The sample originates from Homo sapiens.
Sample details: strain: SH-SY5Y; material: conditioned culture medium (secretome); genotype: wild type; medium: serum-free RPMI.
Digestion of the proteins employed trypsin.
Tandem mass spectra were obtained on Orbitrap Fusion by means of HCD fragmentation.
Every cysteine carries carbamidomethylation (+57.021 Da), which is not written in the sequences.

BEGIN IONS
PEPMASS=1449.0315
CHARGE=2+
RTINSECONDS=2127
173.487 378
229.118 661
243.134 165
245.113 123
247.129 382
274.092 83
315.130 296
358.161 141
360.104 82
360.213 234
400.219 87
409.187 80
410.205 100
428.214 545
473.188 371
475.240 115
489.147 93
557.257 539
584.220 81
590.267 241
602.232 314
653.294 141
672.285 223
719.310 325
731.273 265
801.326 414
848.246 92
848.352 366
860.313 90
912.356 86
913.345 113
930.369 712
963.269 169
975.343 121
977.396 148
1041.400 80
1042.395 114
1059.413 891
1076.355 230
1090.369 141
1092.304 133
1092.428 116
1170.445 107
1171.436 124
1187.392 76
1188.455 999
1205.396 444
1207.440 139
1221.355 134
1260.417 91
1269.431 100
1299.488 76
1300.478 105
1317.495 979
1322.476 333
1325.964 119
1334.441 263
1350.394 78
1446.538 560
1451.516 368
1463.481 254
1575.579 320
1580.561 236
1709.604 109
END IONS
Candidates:
* ENAIEDEEEEEEEDDDEEEDDLEV (very strong, 99%)
PTMs: none | Formula: C113H165N25O64 | Mass error: +2.0 ppm | Explained intensity: 74% | From protein: Protein disulfide-isomerase A4 (PDIA4, P13667) | Observed mass: 2896.048 Da
Fragment ions:
- 1188.46: b10
- 1317.50: b11
- 1059.41: b9
- 930.37: b8
- 229.12: y2-H2O
- 1446.54: b12
- 428.21: b4
- 557.26: b5
- 801.33: b7
- 247.13: y2
- 473.19: internal EDDL
- 1451.52: y12
- 848.35: y7
- 1322.48: y11
- 719.31: y6
- 1575.58: b13
- 315.13: b3
- 590.27: y5
- 1580.56: y13
- 360.21: y3
- 672.29: b6
- 243.13: internal IE
- 977.40: y8
- 358.16: internal IED
- 1207.44: y10
- 1171.44: b10-NH3
- 1092.43: y9
- 475.24: y4
- 913.35: b8-NH3
- 1709.60: y14
- 1170.45: b10-H2O
- 1300.48: b11-NH3
- 410.21: b4-H2O
- 489.15: internal EEDD
- 400.22: a4
- 912.36: b8-H2O
- 360.10: internal EDD
- 1041.40: b9-H2O
- 1299.49: b11-H2O